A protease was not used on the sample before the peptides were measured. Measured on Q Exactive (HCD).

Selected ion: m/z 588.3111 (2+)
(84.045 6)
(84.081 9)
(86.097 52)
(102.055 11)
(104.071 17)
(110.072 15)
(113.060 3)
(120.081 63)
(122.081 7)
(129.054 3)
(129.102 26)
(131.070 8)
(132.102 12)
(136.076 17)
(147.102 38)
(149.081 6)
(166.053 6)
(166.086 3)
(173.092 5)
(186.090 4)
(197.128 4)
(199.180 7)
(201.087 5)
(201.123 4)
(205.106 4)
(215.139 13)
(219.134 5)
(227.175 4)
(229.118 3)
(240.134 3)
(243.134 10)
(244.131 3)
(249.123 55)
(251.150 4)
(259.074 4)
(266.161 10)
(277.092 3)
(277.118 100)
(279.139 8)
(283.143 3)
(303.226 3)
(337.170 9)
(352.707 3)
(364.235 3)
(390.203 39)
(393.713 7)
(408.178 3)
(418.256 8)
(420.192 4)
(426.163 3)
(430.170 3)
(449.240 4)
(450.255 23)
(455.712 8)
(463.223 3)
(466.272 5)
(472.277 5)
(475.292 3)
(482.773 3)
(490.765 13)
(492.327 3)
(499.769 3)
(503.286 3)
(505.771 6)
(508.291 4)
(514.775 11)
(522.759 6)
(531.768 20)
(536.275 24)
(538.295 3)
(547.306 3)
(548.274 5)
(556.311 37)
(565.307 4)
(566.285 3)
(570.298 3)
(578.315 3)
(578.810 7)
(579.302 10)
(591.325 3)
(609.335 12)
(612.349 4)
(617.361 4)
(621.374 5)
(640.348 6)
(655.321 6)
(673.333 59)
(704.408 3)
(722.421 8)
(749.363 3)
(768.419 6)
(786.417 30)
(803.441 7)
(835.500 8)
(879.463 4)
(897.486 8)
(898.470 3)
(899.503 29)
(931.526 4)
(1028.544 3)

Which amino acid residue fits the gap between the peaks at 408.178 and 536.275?
The gap is 128.097, which matches lysine (K), residue mass 128.095.

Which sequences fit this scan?
FELLHKEM(+15.99)L [near certain]

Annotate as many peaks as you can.
84.045: E-H2O immonium, 84.081: K-NH3 immonium, 86.097: L/I immonium, 102.055: E immonium, 110.072: H immonium, 120.081: F immonium, 132.102: y(1), 199.180: LL-CO internal, 215.139: y(2)-CH4SO, 227.175: LL internal, 243.134: EL internal, 249.123: a(2), 251.150: LH internal, 266.161: HK internal, 277.118: b(2), 279.139: y(2), 337.170: y(5)(2+), 364.235: LLH internal, 390.203: b(3), 393.713: y(6)(2+), 408.178: y(3), 418.256: y(7)-CH4SO(2+), 449.240: b(7)(2+), 450.255: y(7)(2+), 472.277: y(4)-CH4SO, 475.292: a(4), 482.773: y(8)-CH4SO(2+), 492.327: LLHK internal, 503.286: b(4), 505.771: y(8)-H2O(2+), 508.291: LHKE internal, 514.775: y(8)(2+), 522.759: b(8)(2+), 536.275: y(4), 556.311: prec-CH4SO(2+), 579.302: prec-H2O(2+), 609.335: y(5)-CH4SO, 612.349: a(5), 640.348: b(5), 655.321: y(5)-H2O, 673.333: y(5), 722.421: y(6)-CH4SO, 786.417: y(6), 835.500: y(7)-CH4SO, 897.486: b(7), 899.503: y(7), 1028.544: y(8)